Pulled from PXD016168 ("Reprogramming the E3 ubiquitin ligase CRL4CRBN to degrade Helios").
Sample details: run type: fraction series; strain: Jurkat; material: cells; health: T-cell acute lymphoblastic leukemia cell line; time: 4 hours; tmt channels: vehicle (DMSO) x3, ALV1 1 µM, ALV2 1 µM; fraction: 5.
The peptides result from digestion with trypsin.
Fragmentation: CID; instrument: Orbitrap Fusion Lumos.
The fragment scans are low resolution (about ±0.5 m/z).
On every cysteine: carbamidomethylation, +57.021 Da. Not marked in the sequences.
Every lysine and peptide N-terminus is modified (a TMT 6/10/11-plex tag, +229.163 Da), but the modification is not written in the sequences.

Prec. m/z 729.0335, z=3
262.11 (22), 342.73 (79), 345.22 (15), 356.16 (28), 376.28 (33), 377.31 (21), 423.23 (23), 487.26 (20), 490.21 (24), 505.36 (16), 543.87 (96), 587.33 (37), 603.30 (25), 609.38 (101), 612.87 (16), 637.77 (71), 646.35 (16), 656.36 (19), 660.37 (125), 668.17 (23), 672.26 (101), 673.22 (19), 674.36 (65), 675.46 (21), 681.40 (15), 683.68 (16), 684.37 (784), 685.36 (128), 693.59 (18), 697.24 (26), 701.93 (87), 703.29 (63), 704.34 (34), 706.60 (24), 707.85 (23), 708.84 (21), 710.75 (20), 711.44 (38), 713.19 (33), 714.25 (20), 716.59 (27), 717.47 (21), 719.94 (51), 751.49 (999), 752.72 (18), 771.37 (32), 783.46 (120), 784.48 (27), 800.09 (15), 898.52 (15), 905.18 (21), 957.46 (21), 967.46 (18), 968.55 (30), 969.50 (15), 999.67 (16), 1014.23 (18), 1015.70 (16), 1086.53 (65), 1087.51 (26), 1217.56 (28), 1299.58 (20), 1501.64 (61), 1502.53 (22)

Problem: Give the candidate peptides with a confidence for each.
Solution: MELGAPEEMGQVPPLDSR (high, 99%)

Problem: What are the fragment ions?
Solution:
m/z 262.11: y2
m/z 342.73: y6++
m/z 543.87: b8++
m/z 587.33: y5
m/z 603.30: b3
m/z 609.38: b9++
m/z 637.77: b10++
m/z 660.37: b4
m/z 684.37: y6
m/z 685.36: y6 13C
m/z 701.93: b11++
m/z 751.49: b12++
m/z 783.46: y7
m/z 784.48: y7 13C
m/z 905.18: b15++
m/z 957.46: b7
m/z 968.55: y9
m/z 969.50: y9 13C
m/z 1086.53: b8
m/z 1087.51: b8 13C
m/z 1217.56: b9
m/z 1501.64: b12
m/z 1502.53: b12 13C